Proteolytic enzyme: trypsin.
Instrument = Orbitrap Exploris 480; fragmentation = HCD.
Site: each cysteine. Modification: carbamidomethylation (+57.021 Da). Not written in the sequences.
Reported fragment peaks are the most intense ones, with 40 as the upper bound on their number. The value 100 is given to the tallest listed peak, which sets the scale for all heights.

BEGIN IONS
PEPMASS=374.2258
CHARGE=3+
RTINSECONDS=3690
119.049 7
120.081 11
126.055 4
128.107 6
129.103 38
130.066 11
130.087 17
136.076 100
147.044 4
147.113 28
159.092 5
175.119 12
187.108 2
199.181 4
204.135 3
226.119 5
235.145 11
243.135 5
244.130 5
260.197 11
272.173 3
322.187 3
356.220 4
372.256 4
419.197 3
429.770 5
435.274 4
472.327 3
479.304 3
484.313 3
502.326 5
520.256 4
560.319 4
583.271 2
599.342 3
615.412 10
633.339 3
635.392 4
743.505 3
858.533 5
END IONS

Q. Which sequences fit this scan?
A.
1. YVDKIEILK [0.99]

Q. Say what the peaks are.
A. 147.113 -> y1 | 260.197 -> y2 | 502.326 -> y4 | 615.412 -> y5 | 743.505 -> y6 | 372.256 -> y6^2+ | 858.533 -> y7 | 429.770 -> y7^2+ | 479.304 -> y8^2+ | 129.103 -> y1-18 | 130.087 -> y1-17 | 484.313 -> y4-18 | 235.145 -> a2 | 243.135 -> int. IE | 244.130 -> int. DK | 356.220 -> int. IEI | 136.076 -> imm. Y

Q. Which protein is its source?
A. DICER-2 (Dicer-2, D7UT11), residues 1170 to 1178.

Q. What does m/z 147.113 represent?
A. The peak at m/z 147.113 is assigned to y1, which represents the last residue (K), charge 1+.

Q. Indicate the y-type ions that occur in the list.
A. y1, y2, y4, y5, y6, y7 and y8.